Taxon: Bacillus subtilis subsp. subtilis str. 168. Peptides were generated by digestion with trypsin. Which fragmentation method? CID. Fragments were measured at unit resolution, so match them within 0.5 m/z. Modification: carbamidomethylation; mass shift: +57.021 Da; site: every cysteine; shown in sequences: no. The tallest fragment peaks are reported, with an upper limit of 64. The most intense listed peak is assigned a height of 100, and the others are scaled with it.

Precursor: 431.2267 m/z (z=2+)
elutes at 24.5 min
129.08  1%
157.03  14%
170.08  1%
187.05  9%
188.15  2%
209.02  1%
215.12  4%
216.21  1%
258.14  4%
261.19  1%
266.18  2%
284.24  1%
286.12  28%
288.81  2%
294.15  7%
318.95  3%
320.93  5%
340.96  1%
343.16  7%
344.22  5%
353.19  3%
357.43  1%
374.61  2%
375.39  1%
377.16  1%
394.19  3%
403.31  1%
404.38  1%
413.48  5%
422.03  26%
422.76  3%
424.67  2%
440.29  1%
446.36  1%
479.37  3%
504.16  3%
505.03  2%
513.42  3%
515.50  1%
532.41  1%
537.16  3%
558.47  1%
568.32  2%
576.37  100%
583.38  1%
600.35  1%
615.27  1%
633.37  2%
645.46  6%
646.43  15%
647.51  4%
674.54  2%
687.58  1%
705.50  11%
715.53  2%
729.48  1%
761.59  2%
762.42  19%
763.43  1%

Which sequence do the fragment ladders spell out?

Precursor m/z = 431.2267, charge = 2+, neutral mass = 860.439 Da.

The y-ion series, read from the C-terminus, with a start of 19.018 (water plus a proton):
y2 294.15: +275.13 = tentatively C(+57.02) + D, or F + K/Q, or K/Q + M(+15.99), order unknown
y4 479.37: +185.22 = tentatively A + N, or G + K/Q, order unknown
y5 576.37: +97.00 = P
y6 705.50: +129.13 = E
y7 762.42: +56.92 = G
From the final y ion to the whole peptide (MH+): 99.03 = V

The b ladder begins at 1.007 (a proton) and is read from the N-terminus:
b? 157.03: +156.02 = tentatively R, or G + V, order unknown
b? 286.12: +129.09 = E
b? 715.53: +429.41 = residues left unassigned
Subtract the last b ion from the whole peptide (MH+, less water): 127.91 = K/Q

Given the precursor mass, the b ion at 715.53 and the y ion at 294.15 break bonds that are 147.23 apart: F

Putting the steps together: VGEP(185.22 Da)F(K/Q). This is not a full sequence.

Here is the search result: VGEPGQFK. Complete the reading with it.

Gap 185.22 -> GQ (185.080)
The peptide's calculated mass is 860.439 Da.

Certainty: 0.99
Marked peaks: 294.15 = y_2, 479.37 = y_4, 576.37 = y_5, 288.81 = y_5²⁺, 705.50 = y_6, 353.19 = y_6²⁺, 762.42 = y_7, 157.03 = b_2, 286.12 = b_3, 715.53 = b_7, 258.14 = a_3, 763.43 = y_7 iso1